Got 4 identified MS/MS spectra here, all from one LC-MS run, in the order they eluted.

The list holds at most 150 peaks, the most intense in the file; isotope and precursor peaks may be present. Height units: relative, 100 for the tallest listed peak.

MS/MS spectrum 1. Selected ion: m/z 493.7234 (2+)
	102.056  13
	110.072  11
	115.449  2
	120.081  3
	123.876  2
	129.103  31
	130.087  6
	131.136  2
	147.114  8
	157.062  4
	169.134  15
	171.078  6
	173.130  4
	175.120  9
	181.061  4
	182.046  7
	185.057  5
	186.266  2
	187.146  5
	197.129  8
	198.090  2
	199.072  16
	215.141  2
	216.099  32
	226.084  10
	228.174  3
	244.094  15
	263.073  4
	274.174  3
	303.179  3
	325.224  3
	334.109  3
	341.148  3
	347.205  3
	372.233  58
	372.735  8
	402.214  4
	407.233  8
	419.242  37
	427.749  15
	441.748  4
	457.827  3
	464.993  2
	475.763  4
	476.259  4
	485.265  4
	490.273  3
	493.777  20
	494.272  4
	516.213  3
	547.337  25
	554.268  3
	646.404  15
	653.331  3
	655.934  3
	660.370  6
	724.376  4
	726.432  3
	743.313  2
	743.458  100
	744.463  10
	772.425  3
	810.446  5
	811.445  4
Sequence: DM(ox)AVM(ox)PYK 0.90
What each peak is:
147.114 → y1 +K
407.233 → y3 +PY
554.268 → y4 +M(ox)
653.331 → y5 +V
724.376 → y6 +A
263.073 → b2 +DM(ox)
334.109 → b3 +A
129.103 → y1-H2O
130.087 → y1-NH3
490.273 → y4-CH4SO
199.072 → b2-CH4SO
516.213 → b5-CH4SO
Probably mixed in: NEPVKPFR [z=2] - y1 175.120, b2 244.094, b3 341.148, y3 419.242, y4 547.337, y5 646.404, y6 743.458

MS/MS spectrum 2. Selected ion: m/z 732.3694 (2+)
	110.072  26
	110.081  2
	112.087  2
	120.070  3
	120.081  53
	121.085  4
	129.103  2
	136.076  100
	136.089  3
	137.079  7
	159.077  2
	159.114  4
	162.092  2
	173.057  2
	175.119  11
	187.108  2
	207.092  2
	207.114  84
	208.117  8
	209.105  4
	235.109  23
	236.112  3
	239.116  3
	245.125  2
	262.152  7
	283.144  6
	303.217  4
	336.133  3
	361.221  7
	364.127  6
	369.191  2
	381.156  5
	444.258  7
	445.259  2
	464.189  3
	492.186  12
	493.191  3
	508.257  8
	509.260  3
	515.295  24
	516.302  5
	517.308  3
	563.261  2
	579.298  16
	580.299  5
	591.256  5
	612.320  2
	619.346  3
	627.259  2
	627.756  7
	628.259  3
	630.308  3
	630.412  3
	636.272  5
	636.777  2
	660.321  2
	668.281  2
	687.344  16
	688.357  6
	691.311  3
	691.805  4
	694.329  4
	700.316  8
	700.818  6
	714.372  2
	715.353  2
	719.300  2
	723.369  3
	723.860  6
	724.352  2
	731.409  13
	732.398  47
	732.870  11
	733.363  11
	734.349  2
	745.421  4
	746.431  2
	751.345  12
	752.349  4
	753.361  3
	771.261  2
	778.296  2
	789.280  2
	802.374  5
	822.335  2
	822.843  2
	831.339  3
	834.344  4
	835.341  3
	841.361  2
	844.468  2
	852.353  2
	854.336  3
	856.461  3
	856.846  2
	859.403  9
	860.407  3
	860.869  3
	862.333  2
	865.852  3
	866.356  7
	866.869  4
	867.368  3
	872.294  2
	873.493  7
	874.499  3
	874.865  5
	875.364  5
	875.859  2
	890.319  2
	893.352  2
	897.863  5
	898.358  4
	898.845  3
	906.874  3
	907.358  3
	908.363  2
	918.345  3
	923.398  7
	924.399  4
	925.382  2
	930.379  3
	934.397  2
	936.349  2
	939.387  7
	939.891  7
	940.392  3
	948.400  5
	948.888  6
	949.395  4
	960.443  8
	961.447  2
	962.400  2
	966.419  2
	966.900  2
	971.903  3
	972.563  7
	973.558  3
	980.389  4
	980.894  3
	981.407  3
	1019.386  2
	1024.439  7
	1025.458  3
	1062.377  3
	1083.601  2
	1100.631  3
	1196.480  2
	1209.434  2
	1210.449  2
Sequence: (pyro)-QDHQVQDLVDRK 0.90
What each peak is:
303.217 → y2 +RK
745.421 → y6
873.493 → y7 +Q
972.563 → y8 +V
1100.631 → y9 +Q
619.346 → y10^2 +H
364.127 → b3 +(pyro)-QDH
492.186 → b4 +Q
591.256 → b5 +V
719.300 → b6 +Q
834.344 → b7 +D
129.103 → y1-H2O
856.461 → y7-NH3
1083.601 → y9-NH3
930.379 → b8-NH3
336.133 → a3
464.189 → a4
563.261 → a5
723.369 → precursor-H2O^2
723.860 → precursor-NH3^2
110.072 → immonium H
112.087 → immonium R-NH3
493.191 → b4 isotope
746.431 → y6 isotope
835.341 → b7 isotope
874.499 → y7 isotope
973.558 → y8 isotope

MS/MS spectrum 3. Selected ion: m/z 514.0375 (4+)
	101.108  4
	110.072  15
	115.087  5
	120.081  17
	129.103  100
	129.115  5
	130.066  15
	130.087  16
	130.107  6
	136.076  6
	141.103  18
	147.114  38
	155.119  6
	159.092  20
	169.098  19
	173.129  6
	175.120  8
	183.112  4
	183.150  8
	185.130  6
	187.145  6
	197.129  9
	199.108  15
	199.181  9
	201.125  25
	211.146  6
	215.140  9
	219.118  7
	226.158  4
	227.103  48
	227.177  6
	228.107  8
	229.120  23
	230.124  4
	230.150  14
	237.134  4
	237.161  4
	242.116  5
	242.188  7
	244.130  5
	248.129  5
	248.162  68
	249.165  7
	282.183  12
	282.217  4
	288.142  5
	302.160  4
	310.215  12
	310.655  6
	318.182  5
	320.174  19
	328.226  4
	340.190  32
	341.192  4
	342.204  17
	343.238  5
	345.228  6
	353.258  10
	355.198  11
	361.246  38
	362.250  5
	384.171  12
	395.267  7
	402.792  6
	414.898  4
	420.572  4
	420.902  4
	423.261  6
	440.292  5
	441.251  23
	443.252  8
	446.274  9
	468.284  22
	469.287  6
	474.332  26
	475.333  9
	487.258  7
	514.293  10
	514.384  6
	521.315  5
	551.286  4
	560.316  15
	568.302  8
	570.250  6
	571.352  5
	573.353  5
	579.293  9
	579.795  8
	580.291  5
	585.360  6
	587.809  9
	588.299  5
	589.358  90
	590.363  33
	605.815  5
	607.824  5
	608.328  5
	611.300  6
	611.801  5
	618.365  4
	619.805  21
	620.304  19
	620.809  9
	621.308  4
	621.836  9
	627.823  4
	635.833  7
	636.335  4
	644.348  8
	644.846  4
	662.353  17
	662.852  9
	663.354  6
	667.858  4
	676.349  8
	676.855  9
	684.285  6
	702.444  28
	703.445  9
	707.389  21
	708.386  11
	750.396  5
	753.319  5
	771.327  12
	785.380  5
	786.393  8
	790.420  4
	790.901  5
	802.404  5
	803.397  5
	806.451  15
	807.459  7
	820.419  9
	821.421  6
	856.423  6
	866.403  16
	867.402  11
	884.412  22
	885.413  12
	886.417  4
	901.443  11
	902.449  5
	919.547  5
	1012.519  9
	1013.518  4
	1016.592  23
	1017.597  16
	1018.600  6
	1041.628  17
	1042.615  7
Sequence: M(ox)VHWNSIKPEIIDLLTK 0.99
What each peak is:
147.114 → y1 +K
248.162 → y2 +T
361.246 → y3 +L
474.332 → y4 +L
589.358 → y5 +D
702.444 → y6 +I
1041.628 → y9 +PEI
521.315 → y9^2
585.360 → y10^2 +K
384.171 → b3 +M(ox)VH
570.250 → b4 +W
771.327 → b6 +NS
884.412 → b7 +I
1012.519 → b8 +K
619.805 → b10^2 +PE
676.349 → b11^2 +I
129.103 → y1-H2O
130.087 → y1-NH3
230.150 → y2-H2O
343.238 → y3-H2O
571.352 → y5-H2O
183.112 → b2-CH4SO
320.174 → b3-CH4SO
753.319 → b6-H2O
820.419 → b7-CH4SO
866.403 → b7-H2O
219.118 → a2
856.423 → a7
310.215 → internal LLT-H2O
328.226 → internal LLT
340.190 → internal PEI
342.204 → internal IID
355.198 → internal KPE
443.252 → internal DLLT
468.284 → internal IKPE
568.302 → internal PEIID
101.108 → immonium K
110.072 → immonium H
159.092 → immonium W
249.165 → y2 isotope
341.192 → internal PEI isotope
362.250 → y3 isotope
469.287 → internal IKPE isotope
475.333 → y4 isotope
590.363 → y5 isotope
620.304 → b10^2 isotope
620.809 → b10^2 2nd isotope
621.308 → b10^2 3rd isotope
676.855 → b11^2 isotope
703.445 → y6 isotope
821.421 → b7-CH4SO isotope
867.402 → b7-H2O isotope
885.413 → b7 isotope
886.417 → b7 2nd isotope
1013.518 → b8 isotope

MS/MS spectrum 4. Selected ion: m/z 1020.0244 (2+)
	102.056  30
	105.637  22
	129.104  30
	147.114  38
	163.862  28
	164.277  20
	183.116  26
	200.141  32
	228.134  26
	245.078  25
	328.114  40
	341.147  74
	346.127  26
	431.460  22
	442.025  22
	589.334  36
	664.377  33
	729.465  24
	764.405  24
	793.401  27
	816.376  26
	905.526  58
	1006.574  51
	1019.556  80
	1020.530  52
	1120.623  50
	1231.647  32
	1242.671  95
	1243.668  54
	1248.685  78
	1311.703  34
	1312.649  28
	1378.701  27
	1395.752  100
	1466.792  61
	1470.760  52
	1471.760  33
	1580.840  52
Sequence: EDTINAFQNTGALTLQFR 0.90
What each peak is:
664.377 → y5
905.526 → y8 +GAL
1006.574 → y9 +T
1120.623 → y10 +N
1248.685 → y11 +Q
1395.752 → y12 +F
1466.792 → y13 +A
1580.840 → y14 +N
245.078 → b2 +ED
346.127 → b3 +T
1231.647 → y11-NH3
1378.701 → y12-NH3
328.114 → b3-H2O
102.056 → a1

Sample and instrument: The analysed material came from Saccharomyces cerevisiae. Sample conditions: material: mitochondria; genotype: fmp40 deletion; method: Orbitrap Exploris 480, DDA positive mode. Protease: trypsin. Fragmentation = HCD.